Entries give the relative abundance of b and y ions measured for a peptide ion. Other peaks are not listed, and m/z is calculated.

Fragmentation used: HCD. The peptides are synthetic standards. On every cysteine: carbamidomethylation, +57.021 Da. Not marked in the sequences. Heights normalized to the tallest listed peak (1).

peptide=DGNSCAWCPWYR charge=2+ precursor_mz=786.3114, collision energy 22
-----
	1397.504(0.04) <b11>
	1285.524(0.10) <y9>
	1234.440(0.02) <b10>
	1198.492(0.19) <y8>
	1038.461(0.35) <y7>
	967.424(0.50) <y6>
	951.308(0.24) <b8>
	791.278(0.20) <b7>
	781.345(0.79) <y5>
	700.287(0.04) <y10^2>
	643.266(0.06) <y9^2>
	621.314(1.00) <y4>
	605.198(0.15) <b6>
	534.161(0.07) <b5>
	524.262(0.04) <y3>
	374.131(0.13) <b4>
	338.182(0.11) <y2>
	287.099(0.08) <b3>
	175.119(0.15) <y1>
	173.056(0.02) <b2>
-----

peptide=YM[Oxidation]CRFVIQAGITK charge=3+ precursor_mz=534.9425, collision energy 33
-----
	1242.576(0.06) <b10>
	986.459(0.32) <b7>
	873.375(0.97) <b6>
	774.306(0.46) <b5>
	730.446(0.63) <y7>
	720.379(0.65) <y12^2>
	646.861(0.92) <y11^2>
	627.238(0.19) <b4>
	617.362(0.78) <y6>
	557.762(0.06) <b8^2>
	493.733(0.05) <b7^2>
	489.303(0.90) <y5>
	437.191(0.24) <b6^2>
	418.266(0.54) <y4>
	387.657(0.36) <b5^2>
	361.245(0.08) <y3>
	314.123(0.16) <b4^2>
	311.106(0.10) <b2>
	248.160(1.00) <y2>
	147.113(0.51) <y1>
-----

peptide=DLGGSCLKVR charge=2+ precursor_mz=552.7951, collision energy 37
-----
	876.472(1.00) <y8>
	819.451(0.18) <y7>
	762.429(0.12) <y6>
	675.397(0.14) <y5>
	515.366(0.12) <y4>
	495.282(0.06) <y9^2>
	438.740(0.33) <y8^2>
	410.229(0.11) <y7^2>
	402.282(0.12) <y3>
	381.718(0.08) <y6^2>
	343.161(0.02) <b4>
	338.202(0.05) <y5^2>
	286.140(0.04) <b3>
	274.187(0.09) <y2>
	229.118(0.16) <b2>
	175.119(0.14) <y1>
-----

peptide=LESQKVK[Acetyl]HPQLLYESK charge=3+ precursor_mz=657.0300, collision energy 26
-----
	1114.589(0.02) <y9>
	992.552(0.31) <b8>
	977.530(0.31) <y8>
	928.499(0.13) <y15^2>
	911.989(0.11) <b15^2>
	880.477(0.02) <y7>
	868.473(0.68) <b14^2>
	863.978(1.00) <y14^2>
	855.493(0.09) <b7>
	820.462(0.11) <y13^2>
	803.951(0.11) <b13^2>
	756.433(0.27) <y12^2>
	752.419(0.12) <y6>
	722.420(0.12) <b12^2>
	692.385(0.17) <y11^2>
	685.388(0.02) <b6>
	665.878(0.08) <b11^2>
	642.851(0.11) <y10^2>
	639.335(0.08) <y5>
	609.336(0.06) <b10^2>
	557.798(0.09) <y9^2>
	526.251(0.04) <y4>
	496.780(0.18) <b8^2>
	489.269(0.76) <y8^2>
	330.166(0.02) <b3>
	243.134(0.29) <b2>
	234.145(0.51) <y2>
	147.113(0.08) <y1>
-----

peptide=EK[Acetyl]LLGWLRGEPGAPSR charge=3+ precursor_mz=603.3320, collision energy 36
-----
	839.973(0.03) <y15^2>
	770.379(0.10) <y8>
	754.920(0.90) <y14^2>
	713.358(0.02) <y7>
	698.378(0.87) <y13^2>
	689.878(0.04) <b12^2>
	641.836(1.00) <y12^2>
	613.325(0.11) <y11^2>
	584.315(0.36) <y6>
	520.286(0.10) <y10^2>
	487.262(0.05) <y5>
	463.744(0.04) <y9^2>
	430.241(0.02) <y4>
	413.239(0.06) <b3>
	359.204(0.06) <y3>
	300.155(0.15) <b2>
	292.661(0.04) <y6^2>
	175.119(0.07) <y1>
-----

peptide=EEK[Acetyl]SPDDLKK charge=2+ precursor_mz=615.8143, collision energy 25
-----
	1084.516(0.05) <b9>
	972.536(0.27) <y8>
	956.421(0.04) <b8>
	843.337(0.03) <b7>
	802.430(0.88) <y7>
	715.398(1.00) <y6>
	618.346(0.05) <y5>
	551.293(0.17) <y9^2>
	516.230(0.09) <b4>
	503.319(0.13) <y4>
	486.772(0.49) <y8^2>
	429.198(0.23) <b3>
	388.292(0.15) <y3>
	275.208(0.10) <y2>
	259.092(0.11) <b2>
	147.113(0.19) <y1>
-----

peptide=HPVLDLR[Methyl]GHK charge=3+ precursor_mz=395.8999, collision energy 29
-----
	951.573(0.20) <y8>
	902.521(0.17) <b8>
	852.505(0.58) <y7>
	739.421(0.24) <y6>
	624.394(0.32) <y5>
	562.298(0.27) <b5>
	524.817(0.71) <y9^2>
	520.293(0.33) <b9^2>
	476.290(0.17) <y8^2>
	451.764(0.17) <b8^2>
	447.271(0.02) <b4>
	426.756(0.20) <y7^2>
	370.214(0.01) <y6^2>
	341.193(0.05) <y3>
	334.187(0.05) <b3>
	312.701(1.00) <y5^2>
	284.172(0.01) <y2>
	235.119(0.45) <b2>
	147.113(0.24) <y1>
-----

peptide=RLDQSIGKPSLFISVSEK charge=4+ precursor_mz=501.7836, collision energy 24
-----
	1106.609(0.05) <y10>
	898.510(0.05) <b8>
	810.454(0.03) <y15^2>
	809.440(0.07) <y7>
	771.936(0.02) <b14^2>
	770.416(0.07) <b7>
	746.424(0.05) <y14^2>
	728.420(0.09) <b13^2>
	713.394(0.24) <b6>
	702.909(0.08) <y13^2>
	671.878(0.67) <b12^2>
	662.372(0.37) <y6>
	646.366(0.18) <y12^2>
	600.310(0.18) <b5>
	598.343(0.54) <b11^2>
	553.808(0.05) <y10^2>
	549.288(1.00) <y5>
	541.801(0.08) <b10^2>
	514.959(0.03) <b14^3>
	513.278(0.11) <b4>
	462.256(0.16) <y4>
	405.224(0.06) <y7^2>
	385.219(0.06) <b3>
	363.187(0.20) <y3>
	331.690(0.10) <y6^2>
	300.659(0.02) <b5^2>
	276.155(0.03) <y2>
	275.148(0.06) <y5^2>
	270.192(0.02) <b2>
	257.143(0.01) <b4^2>
	147.113(0.05) <y1>
-----

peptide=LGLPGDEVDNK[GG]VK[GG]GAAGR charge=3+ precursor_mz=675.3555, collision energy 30
-----
	1342.719(0.02) <y11>
	1243.650(0.08) <y10>
	1128.623(0.07) <y9>
	1014.580(0.04) <y8>
	955.988(0.04) <y17^2>
	927.477(0.03) <y16^2>
	870.935(1.00) <y15^2>
	822.408(0.15) <y14^2>
	793.898(0.07) <y13^2>
	772.442(0.16) <y7>
	736.384(0.04) <y12^2>
	676.346(0.04) <b12^2>
	673.374(0.38) <y6>
	671.863(0.05) <y11^2>
	622.329(0.07) <y10^2>
	564.815(0.08) <y9^2>
	507.794(0.04) <y8^2>
	431.236(0.41) <y5>
	386.725(0.03) <y7^2>
	374.215(0.06) <y4>
	337.191(0.06) <y6^2>
	303.178(0.08) <y3>
	284.197(0.07) <b3>
	232.140(0.06) <y2>
	175.119(0.04) <y1>
	171.113(0.12) <b2>
-----

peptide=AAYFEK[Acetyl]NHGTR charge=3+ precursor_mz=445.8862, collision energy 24
-----
	1030.506(0.02) <y8>
	883.438(0.09) <y7>
	866.404(0.01) <b7>
	754.395(0.07) <y6>
	632.807(0.19) <y10^2>
	597.289(0.93) <y9^2>
	584.290(0.08) <y5>
	515.757(1.00) <y8^2>
	470.247(0.05) <y4>
	442.223(0.35) <y7^2>
	377.701(0.09) <y6^2>
	333.188(0.07) <y3>
	306.145(0.04) <b3>
	276.167(0.01) <y2>
	175.119(0.01) <y1>
	143.081(0.15) <b2>
-----

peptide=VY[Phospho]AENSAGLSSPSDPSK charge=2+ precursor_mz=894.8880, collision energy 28
-----
	1446.671(0.28) <y15>
	1375.634(0.19) <y14>
	1246.591(0.42) <y13>
	1132.548(0.51) <y12>
	1045.516(0.52) <y11>
	985.403(0.06) <b9>
	974.479(0.87) <y10>
	917.457(0.18) <y9>
	872.319(0.04) <b8>
	815.297(0.08) <b7>
	804.373(0.80) <y8>
	744.260(0.19) <b6>
	717.341(0.44) <y7>
	657.228(0.20) <b5>
	630.309(0.87) <y6>
	543.185(0.46) <b4>
	533.257(0.03) <y5>
	446.225(0.09) <y4>
	414.142(0.61) <b3>
	343.105(1.00) <b2>
	331.198(0.78) <y3>
	234.145(0.05) <y2>
	147.113(0.04) <y1>
-----

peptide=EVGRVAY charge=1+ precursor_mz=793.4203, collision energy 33
-----
	664.378(0.92) <y6>
	612.346(0.60) <b6>
	565.309(0.13) <y5>
	541.309(0.25) <b5>
	508.288(0.05) <y4>
	442.241(1.00) <b4>
	352.187(0.07) <y3>
	286.140(0.05) <b3>
	253.118(0.10) <y2>
	229.118(0.19) <b2>
	182.081(0.07) <y1>
-----

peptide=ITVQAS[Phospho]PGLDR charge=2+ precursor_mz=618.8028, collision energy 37
-----
	795.340(0.04) <y7>
	724.303(0.05) <y6>
	562.261(0.03) <y10^2>
	557.304(1.00) <y5>
	462.203(0.03) <y8^2>
	460.251(0.10) <y4>
	403.230(0.04) <y3>
	290.146(0.11) <y2>
	279.156(0.05) <y5^2>
	215.139(0.37) <b2>
	175.119(0.42) <y1>
-----

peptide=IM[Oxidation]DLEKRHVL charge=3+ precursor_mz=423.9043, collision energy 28
-----
	894.552(0.02) <y7>
	781.468(0.05) <y6>
	652.425(0.07) <y5>
	578.811(1.00) <y9^2>
	569.805(0.08) <b9^2>
	524.330(0.05) <y4>
	520.271(0.05) <b8^2>
	505.293(0.46) <y8^2>
	447.780(0.15) <y7^2>
	391.238(0.04) <y6^2>
	376.154(0.07) <b3>
	368.229(0.04) <y3>
	326.716(0.09) <y5^2>
	261.127(0.03) <b2>
	231.170(0.05) <y2>
	132.102(0.05) <y1>
-----